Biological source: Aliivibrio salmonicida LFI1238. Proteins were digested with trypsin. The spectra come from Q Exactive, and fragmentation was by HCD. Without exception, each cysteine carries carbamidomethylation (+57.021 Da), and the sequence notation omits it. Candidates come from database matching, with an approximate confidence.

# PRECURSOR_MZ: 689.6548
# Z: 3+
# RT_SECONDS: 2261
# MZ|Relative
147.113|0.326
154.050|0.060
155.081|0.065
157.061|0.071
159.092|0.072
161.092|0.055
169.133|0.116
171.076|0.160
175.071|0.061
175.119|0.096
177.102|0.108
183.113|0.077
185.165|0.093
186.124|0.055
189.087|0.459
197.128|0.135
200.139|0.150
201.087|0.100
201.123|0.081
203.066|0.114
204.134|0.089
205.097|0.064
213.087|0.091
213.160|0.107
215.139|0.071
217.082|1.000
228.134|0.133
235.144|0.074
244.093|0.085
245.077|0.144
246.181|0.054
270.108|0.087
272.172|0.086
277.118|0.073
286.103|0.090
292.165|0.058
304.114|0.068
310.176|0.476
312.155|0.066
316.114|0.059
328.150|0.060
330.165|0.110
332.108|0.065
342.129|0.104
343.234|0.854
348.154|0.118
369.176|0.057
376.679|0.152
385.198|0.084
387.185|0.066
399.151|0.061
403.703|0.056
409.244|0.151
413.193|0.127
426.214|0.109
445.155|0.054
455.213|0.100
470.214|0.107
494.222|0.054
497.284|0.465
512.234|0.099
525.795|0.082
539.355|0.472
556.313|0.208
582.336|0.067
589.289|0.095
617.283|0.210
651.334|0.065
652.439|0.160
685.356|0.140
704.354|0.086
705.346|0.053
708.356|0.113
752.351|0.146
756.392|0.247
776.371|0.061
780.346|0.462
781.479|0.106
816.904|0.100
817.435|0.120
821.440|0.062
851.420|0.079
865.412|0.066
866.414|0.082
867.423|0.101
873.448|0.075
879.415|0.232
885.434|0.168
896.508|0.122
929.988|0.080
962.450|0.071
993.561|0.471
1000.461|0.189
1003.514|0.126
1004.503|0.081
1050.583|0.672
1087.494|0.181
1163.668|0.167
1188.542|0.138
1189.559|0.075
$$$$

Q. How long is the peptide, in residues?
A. It has 18 residues.

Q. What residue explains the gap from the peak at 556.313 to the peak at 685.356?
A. The residue mass of glutamate (E) is 129.043, which matches the gap of 129.043.

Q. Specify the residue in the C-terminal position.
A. Lysine, written K.

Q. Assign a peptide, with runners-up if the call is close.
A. GFAHGFYVTSDEAEFVYK (very high, 99%)

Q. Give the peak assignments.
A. y1 (147.113), a2 (177.102), b2 (205.097), internal TSD-18 (286.103), y2-18 (292.165), internal TSD (304.114), y2 (310.176), internal DEA (316.114), internal SDE (332.108), internal AEF (348.154), a4 (385.198), y3 (409.244), b4 (413.193), internal DEAE (445.155), b5 (470.214), y4 (556.313), a6 (589.289), b6 (617.283), y5 (685.356), a7 (752.351), y6 (756.392), b7 (780.346), a8 (851.420), y7-18 (867.423), b8 (879.415), y7 (885.434), b9-18 (962.450), y8 (1000.461), y9 (1087.494), y10 (1188.542)

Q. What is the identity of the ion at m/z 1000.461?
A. At m/z 1000.461: y8, corresponding to the last 8 residues (DEAEFVYK), charge 1+.